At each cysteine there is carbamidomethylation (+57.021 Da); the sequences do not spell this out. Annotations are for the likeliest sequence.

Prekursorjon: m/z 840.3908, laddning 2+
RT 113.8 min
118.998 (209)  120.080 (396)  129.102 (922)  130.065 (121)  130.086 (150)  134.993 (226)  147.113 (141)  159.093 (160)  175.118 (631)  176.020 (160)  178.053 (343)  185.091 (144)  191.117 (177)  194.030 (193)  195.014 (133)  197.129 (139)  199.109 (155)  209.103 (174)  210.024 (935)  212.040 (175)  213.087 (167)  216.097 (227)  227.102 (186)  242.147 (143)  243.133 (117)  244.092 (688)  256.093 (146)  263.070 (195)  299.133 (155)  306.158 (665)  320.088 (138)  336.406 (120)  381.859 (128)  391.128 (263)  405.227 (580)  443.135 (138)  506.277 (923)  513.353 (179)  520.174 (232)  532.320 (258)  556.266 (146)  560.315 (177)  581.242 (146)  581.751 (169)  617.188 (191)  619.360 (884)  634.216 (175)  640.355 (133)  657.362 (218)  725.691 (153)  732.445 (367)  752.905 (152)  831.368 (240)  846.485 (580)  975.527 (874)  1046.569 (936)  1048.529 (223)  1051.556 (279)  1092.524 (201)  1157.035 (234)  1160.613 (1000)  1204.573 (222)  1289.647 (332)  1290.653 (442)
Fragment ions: [(175.118, "y1 +R"), (306.158, "y2 +M"), (405.227, "y3 +V"), (506.277, "y4 +T"), (619.360, "y5 +L"), (732.445, "y6 +I"), (846.485, "y7 +N"), (975.527, "y8 +E"), (1046.569, "y9 +A"), (1160.613, "y10 +N"), (1289.647, "y11 +E"), (244.092, "b3 +AGD"), (391.128, "b4 +M[Oxidation]"), (520.174, "b5 +E"), (634.216, "b6 +N"), (617.188, "b6-NH3"), (216.097, "a3"), (263.070, "int. DM[Oxidation]"), (320.088, "int. GDM[Oxidation]"), (1290.653, "y11 iso1")]
Top candidate: AGDM[Oxidation]ENAENILTVMR [99%]
PTMs: oxidation on M4; Calculated monoisotopic mass: 1678.7655 Da; Precursor error: +0.9 ppm; Matched intensity: 52%; From protein: Leucine-rich PPR motif-containing protein, mitochondrial (LRPPRC, P42704); Protein positions: 245-259; Residues the ladder does not order: A1-D3

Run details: Species in the dataset: Homo sapiens and Mus musculus. enzyme=trypsin. Instrument | Q Exactive.